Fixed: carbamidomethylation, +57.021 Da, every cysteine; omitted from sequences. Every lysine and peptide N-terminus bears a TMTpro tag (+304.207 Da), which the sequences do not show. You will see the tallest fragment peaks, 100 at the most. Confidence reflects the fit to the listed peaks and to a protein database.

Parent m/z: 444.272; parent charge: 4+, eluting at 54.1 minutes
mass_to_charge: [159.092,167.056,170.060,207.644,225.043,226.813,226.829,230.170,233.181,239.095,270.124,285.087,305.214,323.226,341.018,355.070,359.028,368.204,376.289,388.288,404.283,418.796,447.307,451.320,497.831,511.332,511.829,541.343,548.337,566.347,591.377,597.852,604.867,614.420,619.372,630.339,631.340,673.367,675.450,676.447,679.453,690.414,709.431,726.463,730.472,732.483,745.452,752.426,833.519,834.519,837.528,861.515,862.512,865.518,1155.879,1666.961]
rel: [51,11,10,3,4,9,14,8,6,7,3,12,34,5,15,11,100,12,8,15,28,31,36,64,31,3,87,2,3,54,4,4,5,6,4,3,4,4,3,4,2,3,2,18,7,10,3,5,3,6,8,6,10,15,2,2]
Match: VKGEWDK
Reliability: near certain, 99%
Modified residues: only the fixed ones | Chemical formula: C63[13C]21H135N13[15N]6O21 | Monoisotopic mass: 1773.0607 Da | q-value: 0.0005
Ion assignments:
159.092 imm(W)
305.214 cleaved tag
368.204 y3-NH3 2+
376.289 a1
404.283 b1
418.796 b2 2+
447.307 b3 2+
451.320 y1
511.829 b4 2+
548.337 y2-H2O
566.347 y2
604.867 b5 2+
619.372 int KGE
752.426 y3

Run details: Protease for the digest: trypsin. The experiment used Orbitrap Fusion Lumos as its mass spectrometer.